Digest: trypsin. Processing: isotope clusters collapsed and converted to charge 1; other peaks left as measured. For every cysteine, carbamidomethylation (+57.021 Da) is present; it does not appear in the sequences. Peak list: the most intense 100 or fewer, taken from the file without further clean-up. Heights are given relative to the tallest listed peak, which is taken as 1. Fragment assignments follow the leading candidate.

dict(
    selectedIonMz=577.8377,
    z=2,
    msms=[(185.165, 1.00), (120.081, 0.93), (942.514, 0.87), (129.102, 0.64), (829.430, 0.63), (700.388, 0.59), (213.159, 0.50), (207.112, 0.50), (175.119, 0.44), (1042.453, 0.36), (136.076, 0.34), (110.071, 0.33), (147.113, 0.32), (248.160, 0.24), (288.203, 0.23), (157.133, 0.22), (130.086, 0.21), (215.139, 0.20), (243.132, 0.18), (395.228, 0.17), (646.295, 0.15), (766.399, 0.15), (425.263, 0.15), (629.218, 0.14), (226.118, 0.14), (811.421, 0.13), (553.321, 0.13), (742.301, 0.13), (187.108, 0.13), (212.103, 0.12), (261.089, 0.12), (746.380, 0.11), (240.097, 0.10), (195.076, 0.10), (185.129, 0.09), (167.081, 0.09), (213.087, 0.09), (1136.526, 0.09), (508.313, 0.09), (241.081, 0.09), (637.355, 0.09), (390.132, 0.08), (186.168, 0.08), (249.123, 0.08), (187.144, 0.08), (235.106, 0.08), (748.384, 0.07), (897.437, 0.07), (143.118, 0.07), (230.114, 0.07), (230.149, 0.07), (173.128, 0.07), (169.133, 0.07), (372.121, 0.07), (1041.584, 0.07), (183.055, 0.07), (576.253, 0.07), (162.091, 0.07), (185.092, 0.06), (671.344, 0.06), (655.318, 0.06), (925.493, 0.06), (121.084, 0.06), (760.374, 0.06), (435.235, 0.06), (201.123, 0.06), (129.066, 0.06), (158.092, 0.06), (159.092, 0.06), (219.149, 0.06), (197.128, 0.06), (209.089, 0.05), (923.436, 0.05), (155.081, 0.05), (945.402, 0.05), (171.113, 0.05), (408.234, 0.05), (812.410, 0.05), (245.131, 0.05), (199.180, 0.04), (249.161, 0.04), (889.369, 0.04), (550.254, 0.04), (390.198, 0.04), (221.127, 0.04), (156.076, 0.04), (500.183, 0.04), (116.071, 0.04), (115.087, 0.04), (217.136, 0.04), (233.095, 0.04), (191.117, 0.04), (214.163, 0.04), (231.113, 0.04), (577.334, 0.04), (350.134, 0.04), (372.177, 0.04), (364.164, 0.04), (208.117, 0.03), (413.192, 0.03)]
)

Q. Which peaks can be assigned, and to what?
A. 175.12 y1 +R, 288.20 y2 +L, 425.26 y3 +H, 553.32 y4 +Q, 700.39 y5 +F, 829.43 y6 +E, 942.51 y7 +I, 1041.58 y8 +V, 213.16 b2 +LV, 158.09 y1-NH3, 408.23 y3-NH3, 811.42 y6-H2O, 812.41 y6-NH3, 925.49 y7-NH3, 185.17 a2, 215.14 internal IE-CO, 243.13 internal IE, 413.19 internal FQH, 110.07 imm(H), 120.08 imm(F), 121.08 imm(F) isotope, 186.17 a2 isotope, 214.16 b2 isotope

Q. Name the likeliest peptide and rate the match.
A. LVIEFQHLR, 99%

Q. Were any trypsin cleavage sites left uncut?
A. Zero.